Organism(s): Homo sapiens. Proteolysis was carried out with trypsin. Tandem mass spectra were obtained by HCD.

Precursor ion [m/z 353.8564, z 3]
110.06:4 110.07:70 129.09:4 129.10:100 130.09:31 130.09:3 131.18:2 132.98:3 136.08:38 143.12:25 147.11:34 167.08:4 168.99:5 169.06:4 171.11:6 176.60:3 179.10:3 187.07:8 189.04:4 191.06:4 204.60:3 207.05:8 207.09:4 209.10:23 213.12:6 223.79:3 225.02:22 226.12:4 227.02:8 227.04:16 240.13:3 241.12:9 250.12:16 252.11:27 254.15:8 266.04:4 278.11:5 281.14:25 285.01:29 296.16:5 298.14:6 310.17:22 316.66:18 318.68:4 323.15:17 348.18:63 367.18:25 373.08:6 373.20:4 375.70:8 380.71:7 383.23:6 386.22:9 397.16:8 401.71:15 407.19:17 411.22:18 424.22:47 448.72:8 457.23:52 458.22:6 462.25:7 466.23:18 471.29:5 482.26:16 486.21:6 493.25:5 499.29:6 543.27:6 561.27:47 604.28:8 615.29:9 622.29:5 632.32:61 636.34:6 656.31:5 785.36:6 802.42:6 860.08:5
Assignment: KEGIAHNYK (confident)
Elemental formula: C47H74N14O14 | Matched intensity: 79% | Bond coverage: 8 of 8 | Neutral mass: 1058.547 Da
Fragment ions: immonium H 110.07; y1-H2O 129.10; y1-NH3 130.09; immonium Y 136.08; int. GI-CO 143.12; y1 147.11; int. EG-H2O 169.06; int. GI 171.11; int. EG 187.07; int. AH 209.10; b2-H2O 240.13; b2-NH3 241.12; int. NY-CO 250.12; int. HN 252.11; int. NY 278.11; y4²⁺ 281.14; b3-NH3 298.14; y2 310.17; y5²⁺ 316.66; b6²⁺ 318.68; int. AHN 323.15; prec-NH3³⁺ 348.18; b7-NH3²⁺ 367.18; y6²⁺ 373.20; b7²⁺ 375.70; y7²⁺ 401.71; y3-NH3 407.19; b4-NH3 411.22; y3 424.22; b8-NH3²⁺ 448.72; b8²⁺ 457.23; y8²⁺ 466.23; a5 471.29; b5-NH3 482.26; int. AHNY 486.21; b5 499.29; y4-H2O 543.27; y4 561.27; y5-NH3 615.29; y5 632.32; b6 636.34; y7 802.42